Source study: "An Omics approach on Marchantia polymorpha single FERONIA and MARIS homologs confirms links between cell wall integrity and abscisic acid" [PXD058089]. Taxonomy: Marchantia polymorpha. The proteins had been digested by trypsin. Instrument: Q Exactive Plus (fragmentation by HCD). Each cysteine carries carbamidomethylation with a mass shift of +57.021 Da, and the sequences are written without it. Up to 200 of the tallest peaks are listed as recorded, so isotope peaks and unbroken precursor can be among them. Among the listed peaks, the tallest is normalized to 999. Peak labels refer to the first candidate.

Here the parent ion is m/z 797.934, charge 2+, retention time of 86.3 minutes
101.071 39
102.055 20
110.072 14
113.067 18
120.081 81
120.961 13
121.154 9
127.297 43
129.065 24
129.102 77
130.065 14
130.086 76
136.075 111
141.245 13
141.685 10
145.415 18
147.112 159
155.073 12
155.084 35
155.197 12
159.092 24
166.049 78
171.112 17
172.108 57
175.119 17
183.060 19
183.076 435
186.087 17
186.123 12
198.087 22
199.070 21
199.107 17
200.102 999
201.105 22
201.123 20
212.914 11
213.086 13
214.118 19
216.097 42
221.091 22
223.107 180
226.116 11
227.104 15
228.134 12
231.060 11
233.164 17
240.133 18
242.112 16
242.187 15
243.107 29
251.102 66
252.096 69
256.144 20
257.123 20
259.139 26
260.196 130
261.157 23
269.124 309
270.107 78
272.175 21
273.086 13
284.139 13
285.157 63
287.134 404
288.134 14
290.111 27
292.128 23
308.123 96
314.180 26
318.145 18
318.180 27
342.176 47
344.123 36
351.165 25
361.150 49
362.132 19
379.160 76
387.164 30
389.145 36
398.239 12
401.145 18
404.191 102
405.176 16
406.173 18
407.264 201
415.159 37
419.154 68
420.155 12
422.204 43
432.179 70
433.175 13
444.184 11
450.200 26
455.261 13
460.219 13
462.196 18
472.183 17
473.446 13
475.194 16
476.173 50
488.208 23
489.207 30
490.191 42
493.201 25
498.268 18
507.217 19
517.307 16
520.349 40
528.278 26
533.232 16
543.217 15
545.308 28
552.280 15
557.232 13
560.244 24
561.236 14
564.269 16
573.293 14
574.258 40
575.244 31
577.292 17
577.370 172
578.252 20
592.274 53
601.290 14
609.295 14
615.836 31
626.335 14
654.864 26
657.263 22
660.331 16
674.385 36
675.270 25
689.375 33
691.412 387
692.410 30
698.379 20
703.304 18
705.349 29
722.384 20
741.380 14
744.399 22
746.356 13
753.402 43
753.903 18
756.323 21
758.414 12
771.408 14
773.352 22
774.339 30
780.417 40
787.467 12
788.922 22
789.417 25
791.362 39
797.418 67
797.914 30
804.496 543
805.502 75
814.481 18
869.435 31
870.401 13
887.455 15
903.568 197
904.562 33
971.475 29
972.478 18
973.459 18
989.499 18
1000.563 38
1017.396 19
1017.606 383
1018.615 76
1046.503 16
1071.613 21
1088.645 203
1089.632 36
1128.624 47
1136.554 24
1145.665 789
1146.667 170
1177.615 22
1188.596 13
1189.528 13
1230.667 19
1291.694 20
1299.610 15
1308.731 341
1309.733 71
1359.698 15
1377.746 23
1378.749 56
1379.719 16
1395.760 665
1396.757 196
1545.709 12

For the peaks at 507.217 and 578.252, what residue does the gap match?
Observed 71.035, residue mass 71.037, matched to alanine (A).

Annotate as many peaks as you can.
101.071 [immonium Q], 120.081 [immonium F], 129.065 [int. GA], 129.102 [y1-H2O], 130.086 [y1-NH3], 136.075 [immonium Y], 147.112 [y1], 171.112 [int. GL], 172.108 [a2], 183.076 [b2-NH3], 186.087 [int. AN], 186.123 [int. NV-CO], 198.087 [int. QS-H2O], 200.102 [b2], 201.105 [b2 iso1], 214.118 [int. NV], 216.097 [int. QS], 221.091 [int. YG], 223.107 [int. SY-CO], 228.134 [int. IN], 233.164 [int. LF-CO], 242.187 [y2-H2O], 243.107 [int. GAN], 251.102 [int. SY], 259.139 [a3], 260.196 [y2], 261.157 [int. LF], 269.124 [b3-H2O], 270.107 [b3-NH3], 285.157 [int. ANV], 287.134 [b3], 288.134 [b3 iso1], 290.111 [int. SYG-H2O], 292.128 [int. YGA], 308.123 [int. SYG], 318.180 [int. GLF], 342.176 [int. GANV], 361.150 [int. QSY-H2O], 379.160 [int. QSY], 398.239 [int. ANVI], 406.173 [int. YGAN], 407.264 [y3], 422.204 [a4], 433.175 [b4-NH3], 450.200 [b4], 489.207 [b5-H2O], 490.191 [b5-NH3], 507.217 [b5], 520.349 [y4], 560.244 [b6-H2O], 577.370 [y5], 578.252 [b6], 654.864 [y12++], 674.385 [y6-NH3], 675.270 [b7-NH3], 689.375 [y13-H2O++], 691.412 [y6], 692.410 [y6 iso1], 698.379 [y13++], 753.402 [y14-H2O++], 753.903 [y14-H2O++ iso1], 773.352 [b8-H2O], 774.339 [b8-NH3], 787.467 [y7-NH3], 788.922 [precursor-H2O++], 789.417 [precursor-NH3++], 791.362 [b8], 804.496 [y7], 805.502 [y7 iso1], 903.568 [y8], 1017.606 [y9], 1018.615 [y9 iso1], 1071.613 [y10-NH3], 1088.645 [y10], 1145.665 [y11], 1146.667 [y11 iso1], 1188.596 [b12], 1291.694 [y12-NH3], 1308.731 [y12], 1309.733 [y12 iso1], 1377.746 [y13-H2O], 1395.760 [y13], 1396.757 [y13 iso1]

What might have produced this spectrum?
1) AQSYGANVINGLFLK | 0.99